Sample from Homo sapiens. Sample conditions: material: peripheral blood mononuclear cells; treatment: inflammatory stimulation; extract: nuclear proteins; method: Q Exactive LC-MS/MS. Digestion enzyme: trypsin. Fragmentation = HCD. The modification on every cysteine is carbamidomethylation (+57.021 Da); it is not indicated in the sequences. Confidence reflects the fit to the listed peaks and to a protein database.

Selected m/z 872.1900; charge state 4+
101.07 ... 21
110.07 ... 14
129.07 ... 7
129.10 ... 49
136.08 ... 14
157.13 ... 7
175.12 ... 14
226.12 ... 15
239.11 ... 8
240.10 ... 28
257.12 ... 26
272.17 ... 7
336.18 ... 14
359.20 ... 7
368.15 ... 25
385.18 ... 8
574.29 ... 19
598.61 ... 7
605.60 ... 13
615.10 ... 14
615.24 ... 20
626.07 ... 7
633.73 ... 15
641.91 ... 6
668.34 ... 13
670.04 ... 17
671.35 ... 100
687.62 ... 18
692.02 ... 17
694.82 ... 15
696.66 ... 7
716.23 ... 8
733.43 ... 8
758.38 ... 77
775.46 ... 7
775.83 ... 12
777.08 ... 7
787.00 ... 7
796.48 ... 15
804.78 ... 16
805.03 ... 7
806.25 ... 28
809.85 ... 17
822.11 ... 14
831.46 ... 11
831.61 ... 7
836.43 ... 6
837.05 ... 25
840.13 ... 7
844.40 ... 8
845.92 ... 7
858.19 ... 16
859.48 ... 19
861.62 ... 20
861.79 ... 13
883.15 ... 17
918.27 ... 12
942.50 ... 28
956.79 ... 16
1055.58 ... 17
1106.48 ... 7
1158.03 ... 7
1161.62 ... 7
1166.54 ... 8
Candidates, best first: {"NKQQQQQQQQQQQQQQHSAVLALSPSQSPR with an M+1 precursor": "25%", "NKQQQQ[+0.9840]QQQQQQQQQQHSAVLALSPSQSPR": "5%", "NKQQQQQ[+0.9840]QQQQQQQQQHSAVLALSPSQSPR": "5%", "NKQQQQQQ[+0.9840]QQQQQQQQHSAVLALSPSQSPR": "5%"}
Annotated peaks (top candidate): 175.12: y1, 272.17: y2, 359.20: y3, 574.29: y5, 671.35: y6, 336.18: y6(2+), 758.38: y7, 942.50: y9, 1055.58: y10, 226.12: b2-17, 385.18: int. QQQ, 101.07: imm(Q), 110.07: imm(H)